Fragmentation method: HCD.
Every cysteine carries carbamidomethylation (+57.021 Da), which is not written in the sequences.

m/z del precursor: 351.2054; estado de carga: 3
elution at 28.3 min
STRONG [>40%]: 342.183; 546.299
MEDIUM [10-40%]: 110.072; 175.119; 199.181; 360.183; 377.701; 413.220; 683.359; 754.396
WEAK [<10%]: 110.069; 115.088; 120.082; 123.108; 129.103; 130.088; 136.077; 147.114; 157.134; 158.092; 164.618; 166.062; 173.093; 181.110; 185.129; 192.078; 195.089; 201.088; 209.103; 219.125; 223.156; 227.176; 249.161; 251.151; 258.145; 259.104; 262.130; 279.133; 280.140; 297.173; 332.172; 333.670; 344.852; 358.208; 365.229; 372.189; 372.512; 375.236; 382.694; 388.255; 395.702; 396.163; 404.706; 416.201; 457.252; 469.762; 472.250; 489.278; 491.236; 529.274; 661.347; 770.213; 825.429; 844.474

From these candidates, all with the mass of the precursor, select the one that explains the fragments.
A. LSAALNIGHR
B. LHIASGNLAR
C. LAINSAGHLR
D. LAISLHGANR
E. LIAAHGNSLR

The answer is LIAAHGNSLR, option E. Matching b and y ions: 2 for A, 3 for B, 5 for C, 5 for D and 12 for E.

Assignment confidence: very high, 99%
Assignments: immonium H 110.072 | IA-CO internal 157.134 | y1-NH3 158.092 | y1 175.119 | AH-CO internal 181.110 | IA internal 185.129 | HG internal 195.089 | a2 199.181 | AH internal 209.103 | b2 227.176 | GNS internal 259.104 | AAH internal 280.140 | y6-NH3^2 333.670 | y6^2 342.183 | y3-NH3 358.208 | GNSL internal 372.189 | y3 375.236 | y7^2 377.701 | HGNS internal 396.163 | y8-NH3^2 404.706 | y8^2 413.220 | y9^2 469.762 | y4-NH3 472.250 | y4 489.278 | y5-NH3 529.274 | y5 546.299 | y6 683.359 | y7 754.396 | y8 825.429